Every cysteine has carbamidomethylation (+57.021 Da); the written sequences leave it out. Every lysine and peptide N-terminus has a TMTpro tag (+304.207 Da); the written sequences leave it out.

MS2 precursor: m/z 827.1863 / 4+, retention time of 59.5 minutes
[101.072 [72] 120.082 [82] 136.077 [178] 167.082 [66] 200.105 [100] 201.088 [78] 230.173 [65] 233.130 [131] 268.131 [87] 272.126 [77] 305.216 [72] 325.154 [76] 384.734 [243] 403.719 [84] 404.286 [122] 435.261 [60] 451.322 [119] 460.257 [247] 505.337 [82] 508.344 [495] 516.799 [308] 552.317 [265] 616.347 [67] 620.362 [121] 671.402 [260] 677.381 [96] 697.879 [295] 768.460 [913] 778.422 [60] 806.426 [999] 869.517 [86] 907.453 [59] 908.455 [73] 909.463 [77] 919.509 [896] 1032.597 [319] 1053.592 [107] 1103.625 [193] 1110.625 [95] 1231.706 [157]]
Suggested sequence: VTNGELLAQYMAEAASELGPSTPYGK
ID confidence: 90%
Elemental formula: C134[13C]14H235N31[15N]4O47S | Theoretical neutral mass: 3304.7146 Da | Explained intensity: 37% | Cleavages seen: 9 of 25 | From protein: Endophilin-B2 (Sh3glb2, Q8R3V5) | Protein positions: 88-113 | Precursor neutral mass: 3304.716 Da | Stretches of unproven order: N3-L18, P20-S21
Annotated peaks: y1 at 451.322, y2 at 508.344, y3 at 671.402, y4 at 768.460, y4²⁺ at 384.734, y5 at 869.517, y5²⁺ at 435.261, y7 at 1053.592, y8 at 1110.625, b1 at 404.286, b2 at 505.337, internal AEA at 272.126, immonium Q at 101.072, immonium Y at 136.077, intact tag at 305.216

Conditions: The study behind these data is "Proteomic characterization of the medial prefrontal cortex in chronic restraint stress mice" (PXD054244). Organism of origin: Mus musculus. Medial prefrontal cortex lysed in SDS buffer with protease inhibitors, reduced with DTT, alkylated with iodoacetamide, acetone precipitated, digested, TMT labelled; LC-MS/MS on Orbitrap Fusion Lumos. Recorded for this sample: material: medial prefrontal cortex. The proteins were cleaved with trypsin. The mass spectrometer used for acquisition was Orbitrap Fusion Lumos.